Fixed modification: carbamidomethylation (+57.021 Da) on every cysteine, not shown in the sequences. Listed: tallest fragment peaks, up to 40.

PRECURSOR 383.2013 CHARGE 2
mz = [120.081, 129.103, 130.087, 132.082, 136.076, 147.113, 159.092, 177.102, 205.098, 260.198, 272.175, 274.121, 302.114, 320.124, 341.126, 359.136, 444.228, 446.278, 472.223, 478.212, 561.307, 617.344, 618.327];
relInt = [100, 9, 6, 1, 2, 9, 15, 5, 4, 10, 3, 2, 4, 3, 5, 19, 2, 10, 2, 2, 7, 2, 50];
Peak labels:
120.08,immonium F
129.10,y_1-H2O+
130.09,y_1-NH3+
147.11,y_1+
159.09,immonium W
177.10,a_2+
205.10,b_2+
260.20,y_2+
302.11,b_3-H2O+
320.12,b_3+
359.14,int(GN(deam)W)
446.28,y_3+
472.22,int(GN(deam)WL)
561.31,y_4+
618.33,y_5+
Suggested sequence: FGN(deam)WLK
Conf.: very high
Runners-up: none
Mass error: +3.0 ppm
Cleavages seen: 5 of 5
Protein match: Isoleucine--tRNA ligase, cytoplasmic (IARS1, P41252)
Organism: Homo sapiens
Observed mass: 764.388 Da

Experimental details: Organism(s): Homo sapiens. Digestion enzyme: trypsin. Ion dissociation was performed by HCD.